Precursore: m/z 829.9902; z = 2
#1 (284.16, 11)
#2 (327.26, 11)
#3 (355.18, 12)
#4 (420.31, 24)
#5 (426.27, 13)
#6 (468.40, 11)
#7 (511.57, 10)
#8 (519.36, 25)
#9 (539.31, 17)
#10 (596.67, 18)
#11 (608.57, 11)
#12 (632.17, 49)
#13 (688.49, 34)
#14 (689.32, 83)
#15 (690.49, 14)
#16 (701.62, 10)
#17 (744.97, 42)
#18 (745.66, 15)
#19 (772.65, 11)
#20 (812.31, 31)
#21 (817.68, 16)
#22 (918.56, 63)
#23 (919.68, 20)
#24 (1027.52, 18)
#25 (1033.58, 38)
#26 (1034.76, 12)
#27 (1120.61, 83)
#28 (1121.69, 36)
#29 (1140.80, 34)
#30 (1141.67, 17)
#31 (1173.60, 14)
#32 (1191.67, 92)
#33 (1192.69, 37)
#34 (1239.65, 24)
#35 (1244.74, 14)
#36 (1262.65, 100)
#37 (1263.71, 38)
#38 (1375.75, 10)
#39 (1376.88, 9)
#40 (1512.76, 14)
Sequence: GILIAASDTKGIVSSVK
How sure: 99%
Formula: C73H131N19O24; Monoisotopic mass: 1657.9614 Da; Mass error: +2.7 ppm; Explained intensity: 89%; Cleavages seen: 13 of 16; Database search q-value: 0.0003
Explained peaks:
y4	420.31
y5	519.36
y7	689.32
y8	817.68
y9	918.56
y10	1033.58
y11	1120.61
y12	1191.67
y12^2+	596.67
y13	1262.65
y14	1375.75
y14^2+	688.49
y15^2+	744.97
b3	284.16
b5	468.40
b6	539.31
b11	1027.52
b12	1140.80
b13	1239.65
b16	1512.76
y12-H2O	1173.60
y13-H2O	1244.74
y6 or y13^2+	632.17
y7 13C	690.49
y9 13C	919.68
y10 13C	1034.76
y11 13C	1121.69
b12 13C	1141.67
y12 13C	1192.69
y13 13C	1263.71
y14 13C	1376.88

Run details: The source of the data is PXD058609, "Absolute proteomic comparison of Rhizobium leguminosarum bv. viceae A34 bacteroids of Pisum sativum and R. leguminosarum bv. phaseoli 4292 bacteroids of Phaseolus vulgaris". Sample conditions: material: root nodule bacteroids. Enzyme: trypsin. Precursors were fragmented using CID; instrument: LTQ Orbitrap. The fragment scans are low resolution (about ±0.5 m/z).